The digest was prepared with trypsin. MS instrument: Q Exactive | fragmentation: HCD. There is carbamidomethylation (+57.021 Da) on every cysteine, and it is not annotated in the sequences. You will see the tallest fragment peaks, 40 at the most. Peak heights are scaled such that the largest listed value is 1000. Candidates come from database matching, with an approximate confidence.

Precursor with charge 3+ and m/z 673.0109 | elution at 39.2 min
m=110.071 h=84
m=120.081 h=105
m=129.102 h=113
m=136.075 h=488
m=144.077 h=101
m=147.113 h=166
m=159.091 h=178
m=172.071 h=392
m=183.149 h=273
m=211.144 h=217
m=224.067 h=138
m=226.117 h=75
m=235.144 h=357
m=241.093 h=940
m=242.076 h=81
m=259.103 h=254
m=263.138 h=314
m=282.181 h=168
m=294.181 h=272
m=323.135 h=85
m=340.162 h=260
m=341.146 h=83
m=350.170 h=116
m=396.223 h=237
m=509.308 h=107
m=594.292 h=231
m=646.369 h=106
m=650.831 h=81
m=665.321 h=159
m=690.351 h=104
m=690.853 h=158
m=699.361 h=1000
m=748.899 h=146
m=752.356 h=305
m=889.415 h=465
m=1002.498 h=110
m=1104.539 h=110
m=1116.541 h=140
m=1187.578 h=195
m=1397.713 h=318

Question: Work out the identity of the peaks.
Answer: y1+ 147.11; y2+ 294.18; y6+ 665.32; y7+ 752.36; y8+ 889.42; y9+ 1002.50; y10+ 1116.54; y11+ 1187.58; y11++ 594.29; y12++ 650.83; y13+ 1397.71; y13++ 699.36; y14++ 748.90; b2+ 172.07; b3+ 259.10; y1-H2O+ 129.10; y13-H2O++ 690.35; y13-NH3++ 690.85; b3-H2O+ 241.09; b3-NH3+ 242.08; b4-H2O+ 340.16; b4-NH3+ 341.15; a2+ 144.08; PL-CO internal 183.15; PL internal 211.14; VY-CO internal 235.14; VY internal 263.14; PLA internal 282.18; SVY internal 350.17; PLAN internal 396.22; PLANI internal 509.31; PLANIH internal 646.37; imm. H 110.07; imm. F 120.08; imm. Y 136.08

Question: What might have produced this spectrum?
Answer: NGSVYVPLANIHSGQGEFK (99%)